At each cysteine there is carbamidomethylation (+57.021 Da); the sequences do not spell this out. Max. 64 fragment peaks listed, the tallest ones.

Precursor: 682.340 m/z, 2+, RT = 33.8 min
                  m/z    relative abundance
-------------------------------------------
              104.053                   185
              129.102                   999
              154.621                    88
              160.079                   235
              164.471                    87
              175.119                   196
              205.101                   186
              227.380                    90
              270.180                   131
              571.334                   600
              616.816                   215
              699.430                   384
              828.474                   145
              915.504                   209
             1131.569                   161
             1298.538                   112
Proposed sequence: MTDTSEKPLWR, probability 99%
Mods: none; Calculated monoisotopic mass: 1362.6602 Da; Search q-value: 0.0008; Taxon: Homo sapiens; Residues the ladder does not order: D3-T4, P8-W10
Ion assignments: 104.053 [Imm-M] | 175.119 [y1] | 205.101 [a2] | 571.334 [y4] | 616.816 [y10²⁺] | 699.430 [y5] | 828.474 [y6] | 915.504 [y7] | 1131.569 [y9]

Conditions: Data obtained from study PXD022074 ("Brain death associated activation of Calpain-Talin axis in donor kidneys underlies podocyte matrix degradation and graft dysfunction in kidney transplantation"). Species: Homo sapiens. Recorded for this sample: run type: fraction series; material: kidney cortex biopsy, pooled; fraction: gel slice 08. The sample was digested using trypsin. Measurements were performed with Q Exactive HF as the instrument.